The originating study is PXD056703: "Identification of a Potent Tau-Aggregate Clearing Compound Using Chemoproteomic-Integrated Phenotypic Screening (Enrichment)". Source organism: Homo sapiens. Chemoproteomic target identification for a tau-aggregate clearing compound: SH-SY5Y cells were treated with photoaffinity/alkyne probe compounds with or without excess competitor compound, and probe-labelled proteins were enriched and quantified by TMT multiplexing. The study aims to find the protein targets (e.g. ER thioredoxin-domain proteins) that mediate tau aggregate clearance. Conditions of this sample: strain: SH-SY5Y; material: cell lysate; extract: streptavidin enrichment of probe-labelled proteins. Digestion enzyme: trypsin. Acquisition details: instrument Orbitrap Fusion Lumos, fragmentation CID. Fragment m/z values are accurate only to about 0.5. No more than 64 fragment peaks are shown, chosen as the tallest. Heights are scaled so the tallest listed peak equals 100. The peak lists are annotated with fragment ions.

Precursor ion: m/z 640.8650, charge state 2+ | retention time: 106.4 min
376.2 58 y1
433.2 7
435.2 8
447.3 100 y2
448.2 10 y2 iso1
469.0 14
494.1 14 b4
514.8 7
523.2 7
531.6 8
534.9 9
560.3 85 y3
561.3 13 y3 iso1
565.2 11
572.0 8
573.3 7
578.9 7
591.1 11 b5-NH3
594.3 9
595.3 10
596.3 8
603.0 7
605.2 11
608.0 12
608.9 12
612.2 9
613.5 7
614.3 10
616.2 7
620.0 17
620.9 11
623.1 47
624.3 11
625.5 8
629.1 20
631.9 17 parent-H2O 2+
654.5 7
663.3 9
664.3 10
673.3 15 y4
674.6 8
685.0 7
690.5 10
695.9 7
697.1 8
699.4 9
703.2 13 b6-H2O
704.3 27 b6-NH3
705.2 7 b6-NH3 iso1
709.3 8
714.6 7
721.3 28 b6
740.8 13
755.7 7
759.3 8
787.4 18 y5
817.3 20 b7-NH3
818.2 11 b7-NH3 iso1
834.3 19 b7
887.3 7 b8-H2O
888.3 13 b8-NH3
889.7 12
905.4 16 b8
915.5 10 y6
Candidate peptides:
1) MSFQNLLAK(tmt) (very high)
PTMs: a TMT 6/10/11-plex tag on K9; Elemental formula: C55[13C]4H98N13[15N]O15S; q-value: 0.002; Protein match: AP-3 complex subunit delta-1 (AP3D1, O14617); Residues: 1079-1087; Taxon: Homo sapiens; Neutral mass: 1279.715 Da